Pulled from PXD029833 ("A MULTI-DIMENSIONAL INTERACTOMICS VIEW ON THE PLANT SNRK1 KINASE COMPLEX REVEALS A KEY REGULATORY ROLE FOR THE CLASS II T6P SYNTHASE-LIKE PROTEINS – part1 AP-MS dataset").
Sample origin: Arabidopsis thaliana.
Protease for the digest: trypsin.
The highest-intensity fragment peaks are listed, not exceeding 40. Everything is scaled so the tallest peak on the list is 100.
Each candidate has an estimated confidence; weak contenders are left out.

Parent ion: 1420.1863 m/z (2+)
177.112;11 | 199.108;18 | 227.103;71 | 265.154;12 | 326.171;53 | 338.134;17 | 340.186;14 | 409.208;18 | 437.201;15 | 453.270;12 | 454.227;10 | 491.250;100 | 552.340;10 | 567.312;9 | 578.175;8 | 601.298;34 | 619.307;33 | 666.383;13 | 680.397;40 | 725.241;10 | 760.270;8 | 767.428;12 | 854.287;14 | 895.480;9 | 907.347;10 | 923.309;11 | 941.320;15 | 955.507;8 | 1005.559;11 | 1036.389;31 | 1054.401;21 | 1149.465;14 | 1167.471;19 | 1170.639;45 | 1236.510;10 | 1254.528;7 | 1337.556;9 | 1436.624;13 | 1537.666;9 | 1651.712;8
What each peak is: y2 at 265.15 | y4 at 491.25 | y5 at 619.31 | y10 at 1170.64 | b5 at 578.18 | b6 at 725.24 | b7 at 854.29 | b8 at 941.32 | b9 at 1054.40 | b11 at 1254.53 | y5-H2O at 601.30 | b8-H2O at 923.31 | b9-H2O at 1036.39 | b10-H2O at 1149.47 | b11-H2O at 1236.51 | b12-H2O at 1337.56 | b13-H2O at 1436.62 | b14-H2O at 1537.67 | b15-H2O at 1651.71 | int PE-CO at 199.11 | int PE at 227.10 | int PEV at 326.17 | int PEL at 340.19 | int PELL at 453.27 | int NPEL at 454.23 | int PELLV at 552.34 | int PELLVQ at 680.40
Top hit: SDEDMFESILSTVTNPELLVQPEVF
Estimated confidence: 0.90
Modified residues: none; Molecular formula: C126H195N27O45S; Monoisotopic mass: 2838.3521 Da; Error: +2.1 ppm; Cleavages seen: 10 of 24